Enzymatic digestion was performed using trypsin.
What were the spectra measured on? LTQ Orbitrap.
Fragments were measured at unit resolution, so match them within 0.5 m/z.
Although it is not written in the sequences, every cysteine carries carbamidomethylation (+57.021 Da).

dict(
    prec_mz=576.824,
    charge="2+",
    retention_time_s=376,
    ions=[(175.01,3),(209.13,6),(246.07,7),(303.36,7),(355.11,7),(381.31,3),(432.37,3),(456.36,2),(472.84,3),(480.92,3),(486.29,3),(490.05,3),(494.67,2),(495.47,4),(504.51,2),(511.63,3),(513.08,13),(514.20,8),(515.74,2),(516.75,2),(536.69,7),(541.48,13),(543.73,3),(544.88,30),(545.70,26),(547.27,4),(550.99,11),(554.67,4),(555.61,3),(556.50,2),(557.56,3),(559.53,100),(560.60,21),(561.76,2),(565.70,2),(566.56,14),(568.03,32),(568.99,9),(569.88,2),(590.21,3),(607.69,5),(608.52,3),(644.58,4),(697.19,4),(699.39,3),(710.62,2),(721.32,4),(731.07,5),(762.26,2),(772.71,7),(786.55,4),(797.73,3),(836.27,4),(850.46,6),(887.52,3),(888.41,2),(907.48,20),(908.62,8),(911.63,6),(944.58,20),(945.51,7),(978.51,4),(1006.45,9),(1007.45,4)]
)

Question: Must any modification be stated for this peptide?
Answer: None to report.

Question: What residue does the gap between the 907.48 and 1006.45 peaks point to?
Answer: Gap: 98.97 | Match: valine (V) | Residue mass: 99.07

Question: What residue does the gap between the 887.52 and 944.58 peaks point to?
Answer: Spacing 57.06 -> glycine (G), residue mass 57.02.

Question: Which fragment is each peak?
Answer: 246.07 (y2) | 432.37 (y4) | 887.52 (y8) | 944.58 (y9) | 541.48 (y10²⁺) | 209.13 (b2) | 381.31 (b4) | 721.32 (b7) | 907.48 (b9) | 1006.45 (b10) | 568.03 (prec-H2O²⁺) | 908.62 (b9 iso1) | 945.51 (y9 iso1) | 1007.45 (b10 iso1)

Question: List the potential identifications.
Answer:
- AHGDKVIGEVK: 0.99

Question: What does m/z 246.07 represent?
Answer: m/z 246.07: y2, the last 2 residues (VK), charge 1+.

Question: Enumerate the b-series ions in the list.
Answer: b2, b4, b7, b9 and b10.